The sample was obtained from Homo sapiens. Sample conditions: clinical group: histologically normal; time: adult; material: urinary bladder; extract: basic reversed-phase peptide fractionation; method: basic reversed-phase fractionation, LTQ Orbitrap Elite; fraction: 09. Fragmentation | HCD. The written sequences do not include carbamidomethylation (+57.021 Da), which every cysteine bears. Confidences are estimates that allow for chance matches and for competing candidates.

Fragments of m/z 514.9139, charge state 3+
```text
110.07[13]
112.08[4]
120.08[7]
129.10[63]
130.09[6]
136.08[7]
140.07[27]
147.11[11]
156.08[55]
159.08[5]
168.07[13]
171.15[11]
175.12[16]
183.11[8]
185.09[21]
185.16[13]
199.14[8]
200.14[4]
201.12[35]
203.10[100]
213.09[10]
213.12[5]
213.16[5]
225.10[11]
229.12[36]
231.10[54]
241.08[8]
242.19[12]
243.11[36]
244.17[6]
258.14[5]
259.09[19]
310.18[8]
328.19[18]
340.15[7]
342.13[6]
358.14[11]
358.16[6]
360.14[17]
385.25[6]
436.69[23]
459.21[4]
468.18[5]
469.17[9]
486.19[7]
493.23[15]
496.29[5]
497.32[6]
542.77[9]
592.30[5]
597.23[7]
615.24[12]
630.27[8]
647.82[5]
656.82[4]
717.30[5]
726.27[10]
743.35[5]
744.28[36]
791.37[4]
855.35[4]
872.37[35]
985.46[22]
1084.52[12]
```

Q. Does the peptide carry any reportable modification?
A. Modifications to report: none.

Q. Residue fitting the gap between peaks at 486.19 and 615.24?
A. A difference of 129.05 is observed; it matches glutamate (E), residue mass 129.04.

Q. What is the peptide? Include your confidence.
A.
1. TEEVVLKEEQDSH (prob. 0.99)

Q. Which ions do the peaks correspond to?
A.
immonium H: 110.07
y1: 156.08
internal VV-28: 171.15
internal VL-28: 185.16
internal VV: 199.14
internal EV-28: 201.12
a2: 203.10
b2-18: 213.09
internal VL: 213.16
y2-18: 225.10
internal EV: 229.12
b2: 231.10
internal EE-18: 241.08
internal LK: 242.19
y2: 243.11
internal KE: 258.14
internal EE: 259.09
internal EVV-18: 310.18
internal EVV: 328.19
internal EEV-18: 340.15
b3-18: 342.13
y3: 358.14
internal EEV: 358.16
b3: 360.14
y7^2: 436.69
b4: 459.21
y4-18: 468.18
y4-17: 469.17
y4: 486.19
y8^2: 493.23
y9^2: 542.77
y10^2: 592.30
y5-18: 597.23
y5: 615.24
y11-18^2: 647.82
y11^2: 656.82
y6-18: 726.27
y6: 744.28
y7-17: 855.35
y7: 872.37
y8: 985.46
y9: 1084.52

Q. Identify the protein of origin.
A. Collagen alpha-1(XIV) chain (COL14A1, Q05707), residues 666 to 678.

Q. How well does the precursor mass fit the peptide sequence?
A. Theoretical m/z = 514.9143, thus error = -0.7 ppm.

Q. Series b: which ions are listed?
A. b2, b3 and b4.

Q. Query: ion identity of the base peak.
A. m/z 203.10 is a2: the first 2 residues (TE), charge 1+, minus CO.